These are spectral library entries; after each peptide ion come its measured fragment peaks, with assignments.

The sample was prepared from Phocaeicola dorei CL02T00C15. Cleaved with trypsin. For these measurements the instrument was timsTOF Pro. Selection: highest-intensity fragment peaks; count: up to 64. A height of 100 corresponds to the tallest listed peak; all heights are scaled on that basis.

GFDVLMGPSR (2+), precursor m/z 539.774
215.106 3
299.175 3
302.169 68
320.125 41 b3
342.179 3 y3-NH3
359.202 5 y3
367.133 3
373.189 3
374.172 3
388.186 4
391.199 20 a4
399.199 3 y4-NH3
416.226 66 y4
419.193 20 b4
432.220 4
433.199 5
440.247 3
446.732 4
452.223 5
454.272 3
457.207 3
471.222 5
480.221 6
482.213 3
486.271 5
488.281 3
504.280 9 a5
506.236 4
523.238 4
523.283 3
530.839 7
531.267 3 parent-NH3++
532.280 8 b5
547.266 98 y5
551.234 3
608.283 10
638.353 7
643.344 5
647.291 4
648.270 7
650.331 4
660.348 100 y6
665.297 42
676.344 5
705.365 4
721.370 4
733.365 6
742.364 4
749.369 4
750.391 29
754.374 4
759.419 28 y7
760.377 23
761.360 9
766.404 4
778.382 72
780.397 5
799.484 3
800.405 3
821.365 3
833.432 4
855.397 4
874.443 41 y8
907.456 4
Reliability: 0.99

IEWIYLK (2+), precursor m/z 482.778
215.138 5 a2
243.134 10 b2
255.151 5
261.202 3
272.177 25 int(WI-CO)
274.169 3
277.156 3 int(IY)
283.178 3
284.170 4
288.135 5 int(EW-CO)
295.165 3
298.184 3
300.168 13 int(WI)
301.195 3
312.692 3
315.133 3
316.131 19 int(EW)
317.155 3
317.194 3
325.698 5
326.202 5
339.707 4
347.203 5
353.217 6
368.739 5
377.200 3
388.711 3
389.736 3
390.231 9
392.197 3
411.208 3 b3-H2O
412.269 3
413.252 4
418.211 3
419.213 4
423.261 45 y3
429.216 16 b3
440.761 11
463.235 24 int(WIY)
465.172 3
474.282 5
488.303 5
497.293 5
527.260 3
536.342 36 y4
542.296 14 b4
548.314 4
559.285 3
565.324 3
574.260 10
576.319 9 int(WIYL)
578.828 3
591.348 3
593.277 9
690.415 5
705.355 8 b5
705.402 3 y5-NH3
719.330 3
722.422 100 y5
794.497 4
833.458 4 y6-H2O
834.458 6
835.472 5
851.466 64 y6
Reliability: 0.99

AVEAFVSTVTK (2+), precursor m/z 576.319
300.154 20 b3
302.150 9
329.191 11
347.230 14 y3
371.188 12 b4
405.721 9
408.223 9
410.239 8
417.212 9
426.736 12
442.215 13
446.755 17
447.225 15 int(VEAF)
448.276 28 y4
468.249 13
474.232 10
482.259 13 y9-H2O++
482.790 10
491.779 22
497.254 8
506.279 9
506.294 8
513.261 9
516.279 16
518.261 12 b5
522.246 11
531.293 10
535.308 85 y5
540.273 18
546.294 10
551.323 9
555.281 8
557.293 10
560.240 10
568.275 14
569.287 10
614.363 10
617.295 21
618.319 13
630.320 13
634.379 92 y6
635.372 19
636.338 8
636.385 10
642.325 12
648.381 65
655.414 11
684.250 9
696.370 9
717.362 10
726.383 8
772.418 10
781.445 100 y7
786.385 8
795.455 14
838.431 12
839.447 11
852.482 95 y8
892.495 37
909.472 14
910.461 20
964.508 9 y9-NH3
981.522 89 y9
983.541 12
Reliability: 0.99

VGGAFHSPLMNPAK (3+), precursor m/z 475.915
315.204 5 y3
357.223 7
370.706 6
376.195 32
379.713 12
390.179 5
413.223 7
429.241 8 y4
430.244 9
442.200 6
442.222 5
444.280 7
458.237 7
458.952 6
464.254 7
469.218 7
470.220 12
470.247 6 parent-NH3+++
470.333 9
470.619 23
485.237 11
489.281 46
497.759 10 y9++
498.258 12 y9++ 13C
506.735 7
530.250 5
541.286 6
555.270 5
556.275 6 b11++
557.249 17
558.241 6
560.290 8 y5
562.288 6 y10-H2O++
567.298 7
567.780 6
571.296 9 y10++
573.319 11
575.859 6
583.414 11
590.327 93
607.324 6
627.329 7
634.429 5
635.328 9 y12++
636.323 11
642.449 8
643.351 15
643.385 5
652.439 40
653.434 13
655.332 19 y13-NH3++
655.842 11
656.326 5 b7
661.362 49
663.833 97 y13++
670.449 100
740.408 15
758.418 18
767.384 13
770.422 20 y7
772.412 6
838.532 14
839.554 12
857.463 9 y8
Reliability: 0.99